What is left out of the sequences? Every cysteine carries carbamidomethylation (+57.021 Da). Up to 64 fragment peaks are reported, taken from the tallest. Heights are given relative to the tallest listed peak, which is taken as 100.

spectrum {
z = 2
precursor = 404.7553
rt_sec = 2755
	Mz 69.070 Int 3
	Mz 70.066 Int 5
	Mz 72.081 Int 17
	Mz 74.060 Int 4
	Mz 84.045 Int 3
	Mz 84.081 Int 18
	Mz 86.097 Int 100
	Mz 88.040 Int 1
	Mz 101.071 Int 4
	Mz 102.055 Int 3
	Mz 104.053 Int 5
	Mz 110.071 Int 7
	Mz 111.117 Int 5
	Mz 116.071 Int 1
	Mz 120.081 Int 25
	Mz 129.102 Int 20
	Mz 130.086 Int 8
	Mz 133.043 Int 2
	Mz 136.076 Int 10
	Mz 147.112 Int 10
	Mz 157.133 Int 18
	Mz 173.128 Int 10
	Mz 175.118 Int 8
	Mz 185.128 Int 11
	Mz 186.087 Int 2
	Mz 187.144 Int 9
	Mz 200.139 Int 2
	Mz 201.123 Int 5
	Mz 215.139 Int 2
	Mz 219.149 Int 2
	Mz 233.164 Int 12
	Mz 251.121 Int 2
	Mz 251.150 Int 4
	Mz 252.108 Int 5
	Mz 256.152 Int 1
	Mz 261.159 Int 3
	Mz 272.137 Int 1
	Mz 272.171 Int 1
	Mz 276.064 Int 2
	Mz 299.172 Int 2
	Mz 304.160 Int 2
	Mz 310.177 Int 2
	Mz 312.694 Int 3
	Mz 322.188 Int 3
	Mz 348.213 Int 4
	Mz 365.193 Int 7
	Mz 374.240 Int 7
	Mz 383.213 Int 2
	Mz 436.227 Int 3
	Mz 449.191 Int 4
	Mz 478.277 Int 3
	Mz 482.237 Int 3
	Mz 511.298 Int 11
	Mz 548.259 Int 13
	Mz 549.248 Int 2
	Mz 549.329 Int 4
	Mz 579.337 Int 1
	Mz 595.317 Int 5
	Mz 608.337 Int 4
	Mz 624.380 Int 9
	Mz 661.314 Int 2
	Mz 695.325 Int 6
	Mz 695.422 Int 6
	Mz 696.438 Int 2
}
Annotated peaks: 147.112 is y(1) +K, 374.240 is y(3) +NI, 511.298 is y(4) +H, 256.152 is y(4)++, 624.380 is y(5) +L, 312.694 is y(5)++, 695.422 is y(6) +A, 348.213 is y(6)++, 185.128 is b(2) +LA, 129.102 is y(1)-H2O, 130.086 is y(1)-NH3, 157.133 is a(2), 251.150 is internal LH, 252.108 is internal HN, 322.188 is internal ALH, 365.193 is internal LHN, 436.227 is internal ALHN, 478.277 is internal LHNI, 84.081 is immonium K-NH3, 86.097 is immonium L/I, 110.071 is immonium H
Top candidate: LALHNIK 0.95
Modified residues: none; Monoisotopic mass: 807.4967 Da; Error: -0.8 ppm; Bond coverage: 5 of 6; From protein: DmX-like protein 2 (Dmxl2, Q8BPN8); Position in protein: 2513-2519; Precursor neutral mass: 807.496 Da; Residues whose order the peaks leave open: N5-I6

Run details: Biological source: Mus musculus. Whole brain lysate pretreated with GDP or GTPγS; anti-Gαo or control IgG crosslinked-bead IP; short SDS-PAGE gel plug, in-gel trypsin digestion; nanoACQUITY UPLC C18, Q Exactive Plus DDA HCD. Recorded for this sample: material: whole brain lysate immunoprecipitate; treatment: anti-Gαo IP, GDP; dose: 100 µM nucleotide; extract: gel plug in-gel tryptic digest. The protease used was trypsin. For these measurements the instrument was Q Exactive Plus and fragmentation was done by HCD.